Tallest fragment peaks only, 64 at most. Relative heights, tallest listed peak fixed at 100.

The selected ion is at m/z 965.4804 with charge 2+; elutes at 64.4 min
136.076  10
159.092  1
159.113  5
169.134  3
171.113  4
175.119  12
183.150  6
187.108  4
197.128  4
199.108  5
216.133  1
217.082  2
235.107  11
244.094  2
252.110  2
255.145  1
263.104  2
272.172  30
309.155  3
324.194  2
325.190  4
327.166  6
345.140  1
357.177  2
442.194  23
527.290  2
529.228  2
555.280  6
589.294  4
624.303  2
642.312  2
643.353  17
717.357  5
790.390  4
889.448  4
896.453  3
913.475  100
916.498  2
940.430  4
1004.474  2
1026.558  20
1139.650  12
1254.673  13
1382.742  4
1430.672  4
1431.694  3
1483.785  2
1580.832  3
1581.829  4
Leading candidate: DFSPTQDLLPVQSTEPR (prob. 0.99)
Mods: none
Molecular formula: C84H132N22O30
Theoretical neutral mass: 1928.9480 Da
Precursor error: -0.9 ppm
Bonds covered: 12 of 16
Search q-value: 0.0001
Residues whose order the peaks leave open: D1-F2, P10-V11, S13-E15
Ions assigned:
ion	m/z
y8	913.48
y2	272.17
PTQD internal	442.19
y9	1026.56
y11	1254.67
y1	175.12
y10	1139.65
a2	235.11
PTQDL internal	555.28
PTQ internal	327.17
PT internal	199.11
y6	717.36
y5	589.29
y12	1382.74
y14 13C	1581.83
PT-CO internal	171.11
PV internal	197.13
PVQ internal	325.19
y14	1580.83
PV-CO internal	169.13
PTQ-H2O internal	309.16
y8-NH3	896.45
b2	263.10
y13	1483.79
QDL internal	357.18
QD internal	244.09
PVQSTE internal	642.31
y2-NH3	255.15
TQD internal	345.14

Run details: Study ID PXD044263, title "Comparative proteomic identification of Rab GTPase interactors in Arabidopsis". The analysed material came from Arabidopsis thaliana. The protease here was trypsin. Source instrument: Q Exactive.